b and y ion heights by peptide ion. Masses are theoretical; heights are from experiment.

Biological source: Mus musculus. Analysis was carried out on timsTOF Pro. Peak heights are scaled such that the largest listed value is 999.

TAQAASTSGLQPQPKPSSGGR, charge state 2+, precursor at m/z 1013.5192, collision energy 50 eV
443.225 825 b5
463.226 727 y5
530.257 706 b6
560.279 727 y6
688.374 597 y7
718.337 988 b8
775.358 315 b9
785.426 282 y8
888.442 999 b10
1010.538 565 y10
1016.501 315 b11

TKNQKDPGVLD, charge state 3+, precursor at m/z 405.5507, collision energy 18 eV
344.193 222 b3
435.227 248 b8^2
472.251 286 b4
484.762 999 b9^2
541.304 589 b10^2
600.346 175 b5
715.373 43 b6
743.393 179 y7
869.448 222 b8
968.516 213 b9

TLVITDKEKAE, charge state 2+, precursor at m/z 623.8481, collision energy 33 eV
314.207 728 b3
347.193 456 y3
427.292 456 b4
476.235 561 y4
528.339 623 b5
604.330 579 y5
643.366 679 b6
719.357 376 y6
820.405 617 y7
900.504 222 b8
933.489 666 y8
1028.599 358 b9
1032.557 999 y9
1099.636 382 b10

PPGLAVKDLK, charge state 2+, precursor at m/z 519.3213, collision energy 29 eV
365.218 114 b4
375.224 204 y3
436.255 199 b5
503.319 331 y4
535.324 62 b6
602.387 256 y5
663.419 232 b7
673.424 341 y6
778.446 999 b8
786.508 43 y7
843.530 686 y8
891.530 199 b9
940.583 388 y9

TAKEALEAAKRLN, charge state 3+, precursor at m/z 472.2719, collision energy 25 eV
301.187 404 b3
301.193 187 y5^2
336.711 346 y6^2
372.200 233 b7^2
401.233 320 y7^2
402.246 320 y3
407.719 229 b8^2
430.230 333 b4
457.775 254 y8^2
493.293 300 y9^2
501.267 316 b5
530.341 296 y4
557.814 961 y10^2
585.336 208 b11^2
601.378 237 y5
614.351 162 b6
621.862 999 y11^2
641.878 329 b12^2
657.380 391 y12^2
672.415 533 y6
743.393 266 b7
801.458 337 y7
814.430 233 b8
914.542 208 y8
985.579 154 y9

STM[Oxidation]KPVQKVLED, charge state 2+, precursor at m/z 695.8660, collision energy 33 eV
376.171 775 y3
464.217 999 b4
603.335 895 y5
731.393 298 y6
788.397 716 b7
830.462 492 y7
916.492 432 b8
927.515 328 y8
1015.560 984 b9
1055.609 298 y9